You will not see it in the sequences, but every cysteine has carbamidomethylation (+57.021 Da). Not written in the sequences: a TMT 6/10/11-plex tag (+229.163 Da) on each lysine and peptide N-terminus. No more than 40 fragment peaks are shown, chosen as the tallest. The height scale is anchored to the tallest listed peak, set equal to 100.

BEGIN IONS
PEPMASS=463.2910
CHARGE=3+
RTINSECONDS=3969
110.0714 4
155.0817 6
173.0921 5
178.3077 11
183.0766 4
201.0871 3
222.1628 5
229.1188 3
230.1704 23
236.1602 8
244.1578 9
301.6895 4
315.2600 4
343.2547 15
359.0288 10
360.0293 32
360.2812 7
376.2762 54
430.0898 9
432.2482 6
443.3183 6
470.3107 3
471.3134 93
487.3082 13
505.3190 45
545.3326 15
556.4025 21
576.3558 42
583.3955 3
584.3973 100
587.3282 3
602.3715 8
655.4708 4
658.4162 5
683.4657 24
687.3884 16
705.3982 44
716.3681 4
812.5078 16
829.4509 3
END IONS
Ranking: {"LQLVEAEK": "99%"}
PTMs: only the fixed ones | Chemical formula: C57[13C]8H112N12[15N]2O18 | Share of listed intensity explained: 79% | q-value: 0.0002 | Precursor neutral mass: 1386.851 Da | Stretches of unproven order: none
What each peak is:
- 376.28: y1
- 505.32: y2
- 576.36: y3
- 705.40: y4
- 343.25: b1
- 471.31: b2
- 584.40: b3
- 683.47: b4
- 812.51: b5
- 487.31: y2-H2O
- 244.16: y2-H2O^2+
- 687.39: y4-H2O
- 315.26: a1
- 443.32: a2
- 556.40: a3
- 655.47: a4
- 173.09: EA-CO internal
- 183.08: EA-H2O internal
- 201.09: EA internal
- 229.12: VE internal
- 230.17: intact tag

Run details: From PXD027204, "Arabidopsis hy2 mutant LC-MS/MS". Organism(s): Arabidopsis thaliana. The enzyme used for digestion was trypsin. Peptides were fragmented with HCD and the spectra were recorded on Orbitrap Fusion Lumos.